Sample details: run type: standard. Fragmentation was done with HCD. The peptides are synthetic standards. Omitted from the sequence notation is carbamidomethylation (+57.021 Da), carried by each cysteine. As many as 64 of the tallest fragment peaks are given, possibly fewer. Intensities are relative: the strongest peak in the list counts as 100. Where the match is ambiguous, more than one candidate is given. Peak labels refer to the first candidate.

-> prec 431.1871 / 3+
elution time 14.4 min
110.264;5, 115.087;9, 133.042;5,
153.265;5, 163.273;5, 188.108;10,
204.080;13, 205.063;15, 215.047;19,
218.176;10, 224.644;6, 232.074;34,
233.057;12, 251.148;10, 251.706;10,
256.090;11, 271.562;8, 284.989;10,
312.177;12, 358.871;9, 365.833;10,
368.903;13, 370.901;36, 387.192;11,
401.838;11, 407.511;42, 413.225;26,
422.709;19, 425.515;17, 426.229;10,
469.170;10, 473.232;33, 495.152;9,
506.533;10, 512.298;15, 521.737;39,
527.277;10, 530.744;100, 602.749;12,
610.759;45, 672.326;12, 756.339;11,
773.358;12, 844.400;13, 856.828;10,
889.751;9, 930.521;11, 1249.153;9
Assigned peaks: y2 = 312.177 | y3 = 413.225 | y4 = 512.298 | y5 = 672.326 | y6 = 773.358 | y6(2+) = 387.192 | y7 = 844.400 | y7(2+) = 422.709 | y8(2+) = 473.232 | y9(2+) = 530.744 | y10(2+) = 610.759 | y10(3+) = 407.511 | b2 = 232.074 | y6-17 = 756.339 | y9-18(2+) = 521.737 | a2 = 204.080 | prec-17(3+) = 425.515 | immonium C(cam) = 133.042
Best hit: ACDTATCVTHR (prob. 0.99)
Molecular formula: C49H82N18O19S2; Monoisotopic mass: 1290.5445 Da; Error: -3.9 ppm; Matched intensity: 59%; Neutral mass: 1290.539 Da; Order taken from the database: H10-R11